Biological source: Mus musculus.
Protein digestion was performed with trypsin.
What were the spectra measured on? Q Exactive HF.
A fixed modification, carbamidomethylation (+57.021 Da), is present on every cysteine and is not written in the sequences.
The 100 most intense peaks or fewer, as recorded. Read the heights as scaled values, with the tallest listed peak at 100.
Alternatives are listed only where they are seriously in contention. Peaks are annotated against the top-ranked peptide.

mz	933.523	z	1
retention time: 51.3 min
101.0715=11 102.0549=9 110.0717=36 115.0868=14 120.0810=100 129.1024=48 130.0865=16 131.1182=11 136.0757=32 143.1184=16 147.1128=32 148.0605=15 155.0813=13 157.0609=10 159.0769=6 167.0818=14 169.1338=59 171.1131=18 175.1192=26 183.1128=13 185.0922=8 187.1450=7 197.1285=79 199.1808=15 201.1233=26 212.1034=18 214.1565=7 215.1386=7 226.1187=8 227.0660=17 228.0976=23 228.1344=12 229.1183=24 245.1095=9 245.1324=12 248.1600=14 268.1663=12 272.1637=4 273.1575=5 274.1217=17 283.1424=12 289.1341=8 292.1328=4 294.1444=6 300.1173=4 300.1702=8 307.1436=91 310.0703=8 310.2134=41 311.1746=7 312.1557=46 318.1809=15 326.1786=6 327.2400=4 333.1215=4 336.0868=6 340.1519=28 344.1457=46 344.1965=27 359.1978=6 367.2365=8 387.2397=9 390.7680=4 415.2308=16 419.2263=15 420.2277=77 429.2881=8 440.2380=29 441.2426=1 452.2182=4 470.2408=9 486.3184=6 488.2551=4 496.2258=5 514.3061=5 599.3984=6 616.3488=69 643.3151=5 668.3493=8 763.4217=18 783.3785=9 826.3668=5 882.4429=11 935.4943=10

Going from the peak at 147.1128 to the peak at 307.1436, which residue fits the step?
Spacing 160.0308 -> cysteine (C) with carbamidomethylation, residue mass 160.0306.

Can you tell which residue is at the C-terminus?
Lysine, written K.

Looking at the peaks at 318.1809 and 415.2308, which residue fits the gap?
Peak-to-peak difference 97.0499; matches proline (P), residue mass 97.0528.

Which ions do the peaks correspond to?
120.0810 -> Imm-F; 129.1024 -> y1-H2O; 143.1184 -> a2; 147.1128 -> y1; 171.1131 -> b2; 289.1341 -> y2-H2O; 307.1436 -> y2; 310.2134 -> int(PVL); 318.1809 -> b3; 344.1965 -> int(FPV); 387.2397 -> a4; 415.2308 -> b4; 420.2277 -> y3; 470.2408 -> int(PVLC); 514.3061 -> b5; 616.3488 -> y5; 763.4217 -> y6

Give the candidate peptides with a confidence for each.
GIFPVLCK (confidence 99%)

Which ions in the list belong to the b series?
b2, b3, b4 and b5.

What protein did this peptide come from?
Pyruvate kinase PKM (Pkm, P52480), residues 468 to 475.

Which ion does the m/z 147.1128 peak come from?
The identity of the m/z 147.1128 peak is y1: the last residue (K), charge 1+.

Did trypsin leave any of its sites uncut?
No, none.